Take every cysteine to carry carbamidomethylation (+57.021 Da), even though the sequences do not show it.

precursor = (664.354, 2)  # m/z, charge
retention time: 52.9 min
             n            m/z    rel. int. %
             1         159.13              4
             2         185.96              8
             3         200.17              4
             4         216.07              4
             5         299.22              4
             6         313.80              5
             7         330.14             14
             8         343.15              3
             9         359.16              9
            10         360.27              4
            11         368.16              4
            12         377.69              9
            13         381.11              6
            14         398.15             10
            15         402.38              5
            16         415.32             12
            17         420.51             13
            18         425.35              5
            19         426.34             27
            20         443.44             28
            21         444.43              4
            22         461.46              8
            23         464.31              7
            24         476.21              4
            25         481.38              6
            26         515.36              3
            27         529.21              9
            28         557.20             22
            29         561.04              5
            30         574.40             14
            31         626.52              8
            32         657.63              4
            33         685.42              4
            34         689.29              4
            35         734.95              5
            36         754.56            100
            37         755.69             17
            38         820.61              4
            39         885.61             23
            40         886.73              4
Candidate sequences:
1. SGANIMPPSIAAAK (probable, 90%)
Modifications: none | Monoisotopic mass: 1326.6966 Da | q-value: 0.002 | Organism: Methylorubrum extorquens | Stretches of unproven order: S1-A3, P8-K14
Fragment matches:
* 657.63 = y7
* 754.56 = y8
* 377.69 = y8++
* 885.61 = y9
* 216.07 = b3
* 330.14 = b4
* 574.40 = b6
* 200.17 = y2-H2O
* 425.35 = b5-H2O
* 426.34 = b5-NH3
* 415.32 = a5
* 443.44 = b5 or y9++
* 557.20 = y11++ or b6-NH3
* 755.69 = y8 13C
* 886.73 = y9 13C

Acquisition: Organism(s): Methylorubrum extorquens PA1. Sample conditions: strain: PA1; material: bacterial cells. The sample was digested using trypsin. These are HCD spectra acquired on Orbitrap Fusion. Fragment tolerance: 0.5 m/z.